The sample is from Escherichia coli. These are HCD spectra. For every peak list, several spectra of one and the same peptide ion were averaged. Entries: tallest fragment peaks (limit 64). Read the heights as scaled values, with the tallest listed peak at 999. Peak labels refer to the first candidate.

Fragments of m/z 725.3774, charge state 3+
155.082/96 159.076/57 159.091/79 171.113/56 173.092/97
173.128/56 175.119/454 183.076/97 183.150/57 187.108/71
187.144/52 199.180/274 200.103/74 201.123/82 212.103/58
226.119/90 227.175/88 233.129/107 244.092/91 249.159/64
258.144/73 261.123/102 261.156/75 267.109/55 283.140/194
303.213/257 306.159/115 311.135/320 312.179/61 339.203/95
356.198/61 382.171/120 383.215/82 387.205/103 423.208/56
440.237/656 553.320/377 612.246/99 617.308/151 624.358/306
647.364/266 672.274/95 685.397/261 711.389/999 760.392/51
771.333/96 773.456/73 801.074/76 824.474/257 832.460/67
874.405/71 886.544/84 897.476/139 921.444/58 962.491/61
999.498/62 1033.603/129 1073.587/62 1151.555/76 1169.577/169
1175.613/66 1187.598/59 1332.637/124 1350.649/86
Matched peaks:
y1	175.119
y2	312.179
y3	383.215
y4	440.237
y5	553.320
y6	624.358
y7	711.389
y7^2+	356.198
y8	824.474
y11	1175.613
b2	227.175
b3	387.205
b8	999.498
b10	1187.598
b11	1350.649
y4-NH3	423.208
b10-H2O	1169.577
b11-H2O	1332.637
a2	199.180
int(SA)	159.076
int(LG)	171.113
int(IS-CO)	173.128
int(IS)	201.123
Interpretation: LLC[Carbamidomethyl]LNHTFTSYISALGAHR
How sure: 99%
Alternative assignments: none close
Chemical formula: C97H152N28O27S
Theoretical neutral mass: 2173.1102 Da
Share of listed intensity explained: 51%
Backbone bonds with an ion: 12 of 18
From protein: Inner membrane protein YccS (yccS, P75870)
Species: Escherichia coli